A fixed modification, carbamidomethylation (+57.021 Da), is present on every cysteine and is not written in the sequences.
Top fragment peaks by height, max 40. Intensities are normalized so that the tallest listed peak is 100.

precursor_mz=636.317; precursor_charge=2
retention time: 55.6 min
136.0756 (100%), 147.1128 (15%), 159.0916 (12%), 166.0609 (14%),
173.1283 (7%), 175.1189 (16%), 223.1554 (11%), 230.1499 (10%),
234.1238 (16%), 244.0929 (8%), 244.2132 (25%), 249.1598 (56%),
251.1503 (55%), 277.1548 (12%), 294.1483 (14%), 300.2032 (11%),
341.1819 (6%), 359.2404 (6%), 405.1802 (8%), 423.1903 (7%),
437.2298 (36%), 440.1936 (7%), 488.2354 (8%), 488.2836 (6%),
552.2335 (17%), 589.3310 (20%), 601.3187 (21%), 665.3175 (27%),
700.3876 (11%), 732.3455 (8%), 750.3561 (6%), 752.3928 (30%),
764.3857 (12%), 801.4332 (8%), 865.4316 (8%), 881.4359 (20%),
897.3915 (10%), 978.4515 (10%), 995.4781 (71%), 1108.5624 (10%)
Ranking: {"YLNEYTEALR": 0.99}
Modified residues: none; Molecular formula: C57H86N14O19; Protein: Protein farnesyltransferase subunit beta (EHI_006190, A0A8U0WPW2); Position in protein: 92-101; Taxon: Entamoeba histolytica; Precursor neutral mass: 1270.619 Da; Order not shown by the fragments: A8-L9
Annotated peaks: Y immonium = 136.0756, y1 = 175.1189, internal-NE = 244.0929, a2 = 249.1598, b2 = 277.1548, y3 = 359.2404, y4 = 488.2836, y5 = 589.3310, y6 = 752.3928, y7 = 881.4359, y8-NH3 = 978.4515, y8 = 995.4781, y9 = 1108.5624

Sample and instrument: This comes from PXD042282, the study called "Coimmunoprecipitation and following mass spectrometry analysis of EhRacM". The sample analysed here came from Entamoeba histolytica HM-1:IMSS. Sample conditions: strain: HM-1:IMSS; material: trophozoites; genotype: empty vector (pEhEx-HA mock); treatment: DSP crosslinking; medium: BIS medium; extract: anti-HA co-immunoprecipitation eluate. Enzyme: trypsin. The instrument in this experiment was Orbitrap Fusion Lumos.